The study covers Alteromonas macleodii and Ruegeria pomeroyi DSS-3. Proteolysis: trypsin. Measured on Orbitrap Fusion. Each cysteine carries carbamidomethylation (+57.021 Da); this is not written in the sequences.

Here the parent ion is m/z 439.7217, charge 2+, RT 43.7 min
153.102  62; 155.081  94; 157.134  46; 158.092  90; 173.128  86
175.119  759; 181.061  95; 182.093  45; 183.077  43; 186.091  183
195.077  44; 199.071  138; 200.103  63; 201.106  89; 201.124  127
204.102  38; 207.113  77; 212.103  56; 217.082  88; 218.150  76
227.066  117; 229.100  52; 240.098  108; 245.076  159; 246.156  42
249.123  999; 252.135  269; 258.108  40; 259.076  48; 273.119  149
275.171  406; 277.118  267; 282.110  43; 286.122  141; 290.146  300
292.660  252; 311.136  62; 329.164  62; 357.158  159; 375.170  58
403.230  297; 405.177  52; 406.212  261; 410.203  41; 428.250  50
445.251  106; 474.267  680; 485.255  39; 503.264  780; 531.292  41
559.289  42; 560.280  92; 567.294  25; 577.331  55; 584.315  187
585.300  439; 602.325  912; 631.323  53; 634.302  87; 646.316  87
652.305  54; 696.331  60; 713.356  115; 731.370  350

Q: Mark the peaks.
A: 175.119 (y1) | 290.146 (y2) | 403.230 (y3) | 474.267 (y4) | 602.325 (y5) | 731.370 (y6) | 277.118 (b2) | 405.177 (b3) | 158.092 (y1-NH3) | 273.119 (y2-NH3) | 584.315 (y5-H2O) | 585.300 (y5-NH3) | 292.660 (y5-H2O²⁺) | 713.356 (y6-H2O) | 249.123 (a2) | 200.103 (internal-QA) | 240.098 (internal-EQ-H2O) | 258.108 (internal-EQ)

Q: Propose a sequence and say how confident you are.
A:
1. FEQAIDR (0.99)
Further peaks fit a co-eluting peptide: EDMPMGAK [z=2] - 218.150 (y2) | 245.076 (b2) | 275.171 (y3) | 406.212 (y4) | 503.264 (y5) | 634.302 (y6)